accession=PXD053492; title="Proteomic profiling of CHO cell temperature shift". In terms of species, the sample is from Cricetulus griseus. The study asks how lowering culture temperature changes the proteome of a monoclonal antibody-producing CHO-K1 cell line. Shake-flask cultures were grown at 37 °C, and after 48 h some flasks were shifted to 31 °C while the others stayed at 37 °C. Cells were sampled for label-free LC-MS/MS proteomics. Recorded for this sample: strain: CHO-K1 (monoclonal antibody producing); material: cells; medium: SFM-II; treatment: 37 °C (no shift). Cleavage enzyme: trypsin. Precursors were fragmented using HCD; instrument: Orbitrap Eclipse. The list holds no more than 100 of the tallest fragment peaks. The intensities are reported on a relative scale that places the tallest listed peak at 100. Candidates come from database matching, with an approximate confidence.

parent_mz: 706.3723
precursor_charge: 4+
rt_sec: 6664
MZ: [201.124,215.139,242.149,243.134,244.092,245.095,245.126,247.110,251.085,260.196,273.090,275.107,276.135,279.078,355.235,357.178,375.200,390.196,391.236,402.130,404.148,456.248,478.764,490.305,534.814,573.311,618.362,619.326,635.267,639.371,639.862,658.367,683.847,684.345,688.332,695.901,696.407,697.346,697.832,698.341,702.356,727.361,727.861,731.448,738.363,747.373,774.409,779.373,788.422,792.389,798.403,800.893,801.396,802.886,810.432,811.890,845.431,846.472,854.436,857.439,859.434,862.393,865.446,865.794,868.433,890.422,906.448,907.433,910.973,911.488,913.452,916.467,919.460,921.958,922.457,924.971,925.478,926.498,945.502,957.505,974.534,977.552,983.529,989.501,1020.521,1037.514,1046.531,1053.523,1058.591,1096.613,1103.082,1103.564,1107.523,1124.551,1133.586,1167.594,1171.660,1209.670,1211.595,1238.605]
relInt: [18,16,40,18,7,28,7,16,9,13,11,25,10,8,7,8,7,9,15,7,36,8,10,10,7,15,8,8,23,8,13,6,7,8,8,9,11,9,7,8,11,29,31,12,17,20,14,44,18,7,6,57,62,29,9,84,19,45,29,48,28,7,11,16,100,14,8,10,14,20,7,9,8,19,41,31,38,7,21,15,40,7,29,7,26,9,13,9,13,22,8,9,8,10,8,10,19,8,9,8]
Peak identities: {"a2": 201.12, "int AGD": 244.09, "y2": 260.20, "int LLQ": 355.24, "int LQD": 357.18, "y3": 391.24, "y8-H2O(2+)": 478.76, "y4": 490.31, "y5": 618.36, "y6": 731.45, "b14-H2O(2+)": 738.36, "b14(2+)": 747.37, "b15-H2O(2+)": 802.89, "b15(2+)": 811.89, "y7": 846.47, "b16-H2O(2+)": 859.43, "y23(3+)": 865.45, "b16(2+)": 868.43, "b17-NH3(2+)": 916.47, "b17(2+)": 924.97, "b17(2+) 13C": 925.48, "y8-NH3": 957.51, "y8": 974.53, "b19-H2O(2+)": 1037.51}
Possible peptides:
  EVADEVTRPRPAGDELLQDIQVMLK, probability 90%
Error: -1.5 ppm
Share of listed intensity explained: 33%
Precursor neutral mass: 2821.460 Da
Stretches of unproven order: E1-V2, A3-D14, L24-K25